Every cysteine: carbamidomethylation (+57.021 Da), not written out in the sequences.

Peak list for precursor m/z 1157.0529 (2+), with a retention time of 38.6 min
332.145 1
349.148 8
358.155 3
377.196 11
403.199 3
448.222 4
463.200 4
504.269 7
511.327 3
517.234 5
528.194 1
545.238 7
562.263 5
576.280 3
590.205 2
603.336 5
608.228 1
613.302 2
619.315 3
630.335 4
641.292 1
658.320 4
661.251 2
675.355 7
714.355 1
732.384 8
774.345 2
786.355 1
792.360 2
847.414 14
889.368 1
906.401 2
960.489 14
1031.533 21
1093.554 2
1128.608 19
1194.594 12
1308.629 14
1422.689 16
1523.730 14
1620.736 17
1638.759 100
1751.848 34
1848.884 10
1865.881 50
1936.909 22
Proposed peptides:
  VNYANIS(fo)TNNYALDEVEEVK (probable, 90%)
PTMs: formylation on S7 | Theoretical neutral mass: 2312.0808 Da | Mass error: +4.5 ppm | Explained intensity: 81% | Neutral mass: 2312.091 Da | Order not shown by the fragments: V1-Y3, E17-K20
Assigned peaks:
  504.27 y4
  603.34 y5 +V
  732.38 y6 +E
  847.41 y7 +D
  960.49 y8 +L
  1031.53 y9 +A
  1194.59 y10 +Y
  1308.63 y11 +N
  1422.69 y12 +N
  1523.73 y13 +T
  1638.76 y14 +S(fo)
  1751.85 y15 +I
  1865.88 y16 +N
  1936.91 y17 +A
  448.22 b4
  562.26 b5 +N
  675.36 b6 +I
  1620.74 y14-H2O
  1848.88 y16-NH3
  545.24 b5-NH3
  658.32 b6-NH3

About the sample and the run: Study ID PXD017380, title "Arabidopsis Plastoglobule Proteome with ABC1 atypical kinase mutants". The specimen is from Arabidopsis thaliana. Experimental condition: strain: Col-0; time: 2.5 weeks growth; medium: soil, 16 hour photoperiod. The digestion used trypsin. Instrument used: Q Exactive.